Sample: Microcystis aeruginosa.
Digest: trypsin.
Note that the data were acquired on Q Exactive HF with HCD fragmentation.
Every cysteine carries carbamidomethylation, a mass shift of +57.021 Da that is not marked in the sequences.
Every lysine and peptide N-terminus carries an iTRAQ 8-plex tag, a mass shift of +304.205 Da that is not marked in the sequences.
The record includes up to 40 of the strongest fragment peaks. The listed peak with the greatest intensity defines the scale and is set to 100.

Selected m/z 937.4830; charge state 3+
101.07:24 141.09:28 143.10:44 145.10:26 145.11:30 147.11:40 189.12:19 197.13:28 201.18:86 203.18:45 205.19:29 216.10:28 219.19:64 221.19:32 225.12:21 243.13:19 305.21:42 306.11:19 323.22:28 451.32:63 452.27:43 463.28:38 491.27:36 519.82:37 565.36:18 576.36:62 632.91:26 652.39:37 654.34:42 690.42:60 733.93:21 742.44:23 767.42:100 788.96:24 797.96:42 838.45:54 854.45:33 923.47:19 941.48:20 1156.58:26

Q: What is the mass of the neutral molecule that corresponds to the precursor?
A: Mass (neutral) 2809.427 Da, computed as (m/z − 1.00728) × 3.

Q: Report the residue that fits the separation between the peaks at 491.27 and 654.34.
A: gap=163.07; residue=tyrosine (Y); residue mass=163.06

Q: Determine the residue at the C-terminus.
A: K (lysine).

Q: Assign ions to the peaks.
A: 451.32 is y1 +K, 565.36 is y2 +N, 652.39 is y3 +S, 838.45 is y5 +AD, 491.27 is b2 +GE, 654.34 is b3 +Y, 767.42 is b4 +L, 854.45 is b5 +S, 941.48 is b6 +S, 1156.58 is b8 +SQ, 923.47 is b6-H2O, 463.28 is a2, 306.11 is internal SAM(+15.99), 101.07 is imm Q, 305.21 is tag ion

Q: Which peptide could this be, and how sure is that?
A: GEYLSSSQLDALSAM(+15.99)VADSNK
Chance of being right: 99%